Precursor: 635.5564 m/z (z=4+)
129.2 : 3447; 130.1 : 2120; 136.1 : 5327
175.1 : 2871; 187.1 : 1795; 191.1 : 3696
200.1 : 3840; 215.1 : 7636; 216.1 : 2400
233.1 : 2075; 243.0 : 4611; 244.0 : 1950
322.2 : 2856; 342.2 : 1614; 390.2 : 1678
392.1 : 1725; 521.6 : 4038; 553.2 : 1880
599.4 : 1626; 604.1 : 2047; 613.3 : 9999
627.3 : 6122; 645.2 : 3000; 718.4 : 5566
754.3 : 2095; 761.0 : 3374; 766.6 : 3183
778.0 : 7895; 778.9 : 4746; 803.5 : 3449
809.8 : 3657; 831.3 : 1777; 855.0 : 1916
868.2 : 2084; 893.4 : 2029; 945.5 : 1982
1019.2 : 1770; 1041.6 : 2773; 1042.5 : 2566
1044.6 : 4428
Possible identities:
1) LEEMSSKEDAIEHFLNLYQDK (prob. 90%)
Modified residues: none
Formula: C111H171N27O39S
Theoretical neutral mass: 2538.1948 Da
Intensity explained: 30%
Backbone bonds with an ion: 8 of 20
Order not fixed by the main ion series: E3-M4, S5-K7, D9-F14, L15-L17, Q19-K21
Identified fragments:
y1-H2O: 129.2
imm. Y: 136.1
a2: 215.1
b2: 243.0
y3: 390.2
y4: 553.2
y19³⁺: 766.6
y13²⁺: 803.5
y20³⁺: 809.8
y14²⁺: 868.2
y7: 893.4
y17²⁺: 1019.2

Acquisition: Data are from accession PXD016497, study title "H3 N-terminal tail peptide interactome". Species sampled: Xenopus laevis. Recorded for this sample: material: egg extract; extract: biotinylated H3.3 N-terminal tail peptide pull-down, streptavidin beads. The protease used was trypsin. The instrument in this experiment was Orbitrap Fusion; ions were fragmented by HCD. The fragment scans are low resolution (about ±0.5 m/z).